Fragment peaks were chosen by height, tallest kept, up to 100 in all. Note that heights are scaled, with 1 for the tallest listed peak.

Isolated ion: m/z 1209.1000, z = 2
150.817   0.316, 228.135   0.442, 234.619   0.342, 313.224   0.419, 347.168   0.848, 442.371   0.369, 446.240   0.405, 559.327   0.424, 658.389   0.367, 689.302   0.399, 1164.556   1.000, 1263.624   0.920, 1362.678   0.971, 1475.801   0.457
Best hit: VAGIEEDGGNLVVEFDDVLVGDR, probability 0.90
Mods: none
Calculated monoisotopic mass: 2416.1758 Da
Precursor error: +4.0 ppm
Matched intensity: 70%
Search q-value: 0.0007
Source protein: Putative adenylylsulfate reductase-associated electron transfer protein QmoB (SAMN02745219_03060, A0A1M6L585)
Neutral mass: 2416.185 Da
Specificity: one end was not made by the enzyme
Fragment annotation:
- 347.168: y3
- 446.240: y4
- 559.327: y5
- 658.389: y6
- 1164.556: y10
- 1263.624: y11
- 1362.678: y12
- 228.135: b3

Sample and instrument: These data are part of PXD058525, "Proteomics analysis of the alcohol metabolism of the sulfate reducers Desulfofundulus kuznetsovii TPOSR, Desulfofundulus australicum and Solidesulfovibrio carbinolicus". The sample: organism: Desulfofundulus kuznetsovii; strain: TPOSR; material: cells; genotype: wild type; treatment: electron donor: butanol; dose: 5 mM; medium: sulfate basal medium with cobalt and vitamin B12; time: mid-exponential phase; setting: 55 °C. Cleavage enzyme: trypsin. Spectra were recorded on Orbitrap Exploris 480 using HCD fragmentation.